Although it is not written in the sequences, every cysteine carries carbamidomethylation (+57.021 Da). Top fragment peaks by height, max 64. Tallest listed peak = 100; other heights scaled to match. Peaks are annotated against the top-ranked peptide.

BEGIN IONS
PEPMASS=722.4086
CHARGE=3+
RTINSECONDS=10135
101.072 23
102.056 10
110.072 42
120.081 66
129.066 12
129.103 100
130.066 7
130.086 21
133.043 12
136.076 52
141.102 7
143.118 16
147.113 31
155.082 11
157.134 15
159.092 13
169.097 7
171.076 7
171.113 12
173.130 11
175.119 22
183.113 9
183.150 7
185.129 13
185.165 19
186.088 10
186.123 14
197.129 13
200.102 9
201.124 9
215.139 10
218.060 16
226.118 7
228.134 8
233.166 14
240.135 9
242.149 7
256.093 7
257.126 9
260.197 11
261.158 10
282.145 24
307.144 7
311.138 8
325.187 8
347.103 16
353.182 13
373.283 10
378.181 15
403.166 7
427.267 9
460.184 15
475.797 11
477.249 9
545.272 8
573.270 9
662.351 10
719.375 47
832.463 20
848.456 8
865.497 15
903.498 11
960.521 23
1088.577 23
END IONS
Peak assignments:
129.103 → y(1)-H2O
120.081 → Imm-F
136.076 → Imm-Y
719.375 → y(6)
147.113 → y(1)
960.521 → y(9)
101.072 → Imm-Q
1088.577 → y(11)
130.086 → y(1)-NH3
832.463 → y(7)
347.103 → int. GCE
143.118 → a(2)
865.497 → b(7)
460.184 → int. IGCE
171.113 → b(2)
133.043 → Imm-C(cam)
903.498 → y(8)
260.197 → y(2)
186.088 → int. GAG
373.283 → y(3)
102.056 → Imm-E
662.351 → y(5)
427.267 → b(4)
200.102 → int. AGA
257.126 → int. GAGA
228.134 → int. VGA
848.456 → b(7)-NH3
141.102 → b(3)-H2O++
242.149 → int. GAI
403.166 → int. CEL
First choice: LGKQKYFLVGAGAIGCELLK
Confidence: confident
Lower-ranked matches: none in contention
Formula: C100H165N25O26S
Calculated mass: 2164.2078 Da
Precursor mass error: -1.8 ppm
Matched intensity: 60%
Cleavages seen: 12 of 19
Protein: Ubiquitin-like modifier-activating enzyme 1 (UBA1, P22314)
Organism: Homo sapiens
Precursor neutral mass: 2164.204 Da
Residues whose order the peaks leave open: L1-G2, K3-Q4, K5-F7, L8-V9, G10-A11, C16-E17

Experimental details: Sampled organism(s): Homo sapiens. Conditions of this sample: material: peripheral blood mononuclear cells; treatment: inflammatory stimulation; extract: cytoplasmic protein fraction; method: Q Exactive, shotgun LC-MS/MS. For digestion, trypsin was used. Dissociation method: HCD.